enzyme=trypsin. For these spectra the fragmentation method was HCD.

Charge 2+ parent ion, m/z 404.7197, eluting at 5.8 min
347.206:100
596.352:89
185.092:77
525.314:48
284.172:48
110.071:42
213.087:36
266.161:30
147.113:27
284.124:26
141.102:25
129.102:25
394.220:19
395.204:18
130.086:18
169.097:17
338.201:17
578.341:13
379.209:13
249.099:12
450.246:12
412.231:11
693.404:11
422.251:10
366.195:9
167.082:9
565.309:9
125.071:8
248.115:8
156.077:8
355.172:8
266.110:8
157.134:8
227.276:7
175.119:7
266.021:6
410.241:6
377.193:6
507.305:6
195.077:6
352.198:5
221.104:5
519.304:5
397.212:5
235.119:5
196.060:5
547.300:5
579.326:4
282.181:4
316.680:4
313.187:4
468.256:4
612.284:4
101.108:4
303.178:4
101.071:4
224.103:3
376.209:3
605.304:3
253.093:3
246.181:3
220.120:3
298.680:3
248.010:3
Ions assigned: [(347.206, "y6++"), (596.352, "y5+"), (185.092, "a2+"), (525.314, "y4+"), (284.172, "y2+"), (110.071, "Imm-H"), (213.087, "b2+"), (266.161, "y2-H2O+"), (147.113, "y1+"), (284.124, "b3+"), (141.102, "PA-CO internal"), (129.102, "y1-H2O+"), (394.220, "y3-H2O+"), (395.204, "y3-NH3+"), (130.086, "y1-NH3+"), (169.097, "PA internal"), (379.209, "LQH internal"), (450.246, "ALQH internal"), (412.231, "y3+"), (693.404, "y6+"), (266.110, "b3-H2O+"), (410.241, "PALQ internal"), (507.305, "y4-H2O+"), (195.077, "b2-H2O+"), (397.212, "b4+"), (547.300, "PALQH internal"), (579.326, "y5-NH3+"), (282.181, "PAL internal"), (313.187, "ALQ internal"), (101.108, "Imm-K"), (101.071, "Imm-Q"), (298.680, "y5++")]
Ranked matches: {"DPALQHK": "99%"}
Modifications: none; Elemental formula: C35H57N11O11; Monoisotopic mass: 807.4239 Da; Error: +1.2 ppm; Explained intensity: 78%